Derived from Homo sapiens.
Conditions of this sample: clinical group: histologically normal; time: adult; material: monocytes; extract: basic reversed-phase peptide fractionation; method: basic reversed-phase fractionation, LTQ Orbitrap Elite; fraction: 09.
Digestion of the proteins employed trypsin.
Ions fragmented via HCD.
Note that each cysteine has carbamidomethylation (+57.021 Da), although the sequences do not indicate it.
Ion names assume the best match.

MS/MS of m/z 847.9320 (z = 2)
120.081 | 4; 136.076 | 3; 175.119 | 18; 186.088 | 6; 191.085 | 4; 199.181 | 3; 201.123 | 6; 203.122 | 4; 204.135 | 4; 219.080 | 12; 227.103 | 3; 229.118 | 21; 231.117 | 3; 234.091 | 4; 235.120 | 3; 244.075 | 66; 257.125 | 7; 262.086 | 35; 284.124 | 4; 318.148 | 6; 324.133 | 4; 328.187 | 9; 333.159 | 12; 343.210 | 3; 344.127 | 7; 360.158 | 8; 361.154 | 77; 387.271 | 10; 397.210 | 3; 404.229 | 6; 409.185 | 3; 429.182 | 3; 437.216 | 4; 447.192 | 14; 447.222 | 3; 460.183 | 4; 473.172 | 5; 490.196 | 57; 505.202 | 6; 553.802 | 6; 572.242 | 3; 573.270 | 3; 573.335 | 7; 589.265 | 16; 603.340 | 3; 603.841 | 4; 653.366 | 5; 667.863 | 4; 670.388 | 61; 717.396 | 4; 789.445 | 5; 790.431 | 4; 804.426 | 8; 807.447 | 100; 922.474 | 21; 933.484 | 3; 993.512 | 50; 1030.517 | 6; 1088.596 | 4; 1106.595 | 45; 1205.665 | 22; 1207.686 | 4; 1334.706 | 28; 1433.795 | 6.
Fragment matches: 175.119 (y1); 201.123 (int(VE-CO)); 203.122 (int(MV-CO)); 229.118 (int(VE)); 231.117 (int(MV)); 234.091 (a2); 235.120 (int(HP)); 244.075 (b2-H2O); 262.086 (b2); 284.124 (int(PGE)); 324.133 (int(ADH)); 328.187 (int(VEV)); 333.159 (a3); 360.158 (int(MVE)); 361.154 (b3); 387.271 (y3); 397.210 (int(PGEL)); 404.229 (y7++); 437.216 (int(LADH)); 490.196 (b4); 553.802 (y10++); 573.335 (y5); 589.265 (b5); 603.340 (y11++); 603.841 (y11++ M+1); 653.366 (y6-NH3); 667.863 (y12++); 670.388 (y6); 717.396 (y13++); 807.447 (y7); 922.474 (y8); 993.512 (y9); 1106.595 (y10); 1205.665 (y11); 1334.706 (y12)
Top candidate: (+43.01)-SMVEVLADHPGELVR - 99%
Chemical formula: C72H119N21O24S; Bonds covered: 11 of 14; Taxon: Homo sapiens; Observed mass: 1693.849 Da